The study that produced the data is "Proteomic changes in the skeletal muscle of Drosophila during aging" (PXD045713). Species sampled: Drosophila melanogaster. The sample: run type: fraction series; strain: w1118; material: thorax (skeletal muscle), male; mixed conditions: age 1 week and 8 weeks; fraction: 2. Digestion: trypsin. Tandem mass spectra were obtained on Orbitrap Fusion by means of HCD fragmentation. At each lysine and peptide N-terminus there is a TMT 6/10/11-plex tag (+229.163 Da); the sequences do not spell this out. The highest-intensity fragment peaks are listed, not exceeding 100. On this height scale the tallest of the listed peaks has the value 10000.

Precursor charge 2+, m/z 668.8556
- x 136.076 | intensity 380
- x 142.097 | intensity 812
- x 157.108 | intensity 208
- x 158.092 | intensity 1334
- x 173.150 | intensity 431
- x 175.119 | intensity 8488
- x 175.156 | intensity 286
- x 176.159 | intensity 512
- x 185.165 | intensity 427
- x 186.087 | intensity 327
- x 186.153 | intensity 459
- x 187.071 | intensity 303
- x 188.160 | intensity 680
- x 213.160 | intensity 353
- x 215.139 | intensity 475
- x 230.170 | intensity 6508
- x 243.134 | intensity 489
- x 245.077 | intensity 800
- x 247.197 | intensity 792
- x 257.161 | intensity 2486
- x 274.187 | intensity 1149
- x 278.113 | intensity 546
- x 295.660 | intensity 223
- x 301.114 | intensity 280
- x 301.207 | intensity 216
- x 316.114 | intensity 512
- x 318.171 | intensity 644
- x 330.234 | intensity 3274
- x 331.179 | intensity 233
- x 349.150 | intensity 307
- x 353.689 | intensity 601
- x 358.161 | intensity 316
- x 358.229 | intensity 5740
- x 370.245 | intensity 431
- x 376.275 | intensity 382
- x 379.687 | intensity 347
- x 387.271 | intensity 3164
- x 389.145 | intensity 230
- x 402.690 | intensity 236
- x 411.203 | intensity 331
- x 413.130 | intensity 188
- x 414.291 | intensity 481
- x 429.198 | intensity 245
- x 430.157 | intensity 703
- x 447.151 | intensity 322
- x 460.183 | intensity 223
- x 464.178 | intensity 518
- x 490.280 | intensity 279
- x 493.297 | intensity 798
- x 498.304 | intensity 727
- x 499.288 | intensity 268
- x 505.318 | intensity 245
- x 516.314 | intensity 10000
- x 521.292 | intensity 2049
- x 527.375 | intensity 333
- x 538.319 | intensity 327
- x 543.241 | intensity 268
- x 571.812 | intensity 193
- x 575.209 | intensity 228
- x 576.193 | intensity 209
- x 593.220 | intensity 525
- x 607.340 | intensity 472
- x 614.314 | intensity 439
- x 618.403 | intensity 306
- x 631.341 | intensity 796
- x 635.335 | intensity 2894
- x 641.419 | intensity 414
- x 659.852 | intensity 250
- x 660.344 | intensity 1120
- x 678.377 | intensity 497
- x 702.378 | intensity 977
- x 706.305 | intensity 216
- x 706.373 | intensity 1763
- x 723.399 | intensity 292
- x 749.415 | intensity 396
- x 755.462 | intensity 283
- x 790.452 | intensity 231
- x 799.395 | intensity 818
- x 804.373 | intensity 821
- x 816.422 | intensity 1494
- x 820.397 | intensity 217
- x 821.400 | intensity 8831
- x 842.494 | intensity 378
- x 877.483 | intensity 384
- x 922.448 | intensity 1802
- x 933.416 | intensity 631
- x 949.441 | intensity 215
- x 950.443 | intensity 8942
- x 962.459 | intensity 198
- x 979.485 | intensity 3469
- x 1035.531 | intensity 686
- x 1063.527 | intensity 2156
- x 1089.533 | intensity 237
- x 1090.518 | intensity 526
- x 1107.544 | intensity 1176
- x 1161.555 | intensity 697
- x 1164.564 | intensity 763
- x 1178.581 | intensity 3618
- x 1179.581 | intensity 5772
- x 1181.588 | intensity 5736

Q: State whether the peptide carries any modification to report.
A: No, nothing to report.

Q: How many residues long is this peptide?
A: A total of 9 residues.

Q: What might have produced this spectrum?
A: {"QYNADEIVR": "99%"}

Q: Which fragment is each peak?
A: imm Y at 136.076, y1-H2O at 157.108, y1-NH3 at 158.092, y1 at 175.119, int. IV-CO at 185.165, int. NA at 186.087, int. AD at 187.071, int. IV at 213.160, int. EI-CO at 215.139, cleaved tag at 230.170, int. EI at 243.134, int. DE at 245.077, y2-NH3 at 257.161, y2 at 274.187, int. YN at 278.113, int. NAD at 301.114, int. ADE at 316.114, a1 at 330.234, int. YNA at 349.150, int. DEI at 358.161, b1 at 358.229, y3-NH3 at 370.245, y3 at 387.271, int. ADEI at 429.198, int. NADE at 430.157, int. YNAD at 464.178, a2 at 493.297, y4-H2O at 498.304, y4-NH3 at 499.288, y4 at 516.314, b2 at 521.292, a3 at 607.340, y5-NH3 at 614.314, y5 at 631.341, b3 at 635.335, p-H2O 2+ at 659.852, p-NH3 2+ at 660.344, a4 at 678.377, y6 at 702.378, b4 at 706.373, y7-NH3 at 799.395, b5-NH3 at 804.373, y7 at 816.422, b5 at 821.400, a6 at 922.448, b6-NH3 at 933.416, b6 at 950.443, y8-NH3 at 962.459, y8 at 979.485, a7 at 1035.531, b7 at 1063.527

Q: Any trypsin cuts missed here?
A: No.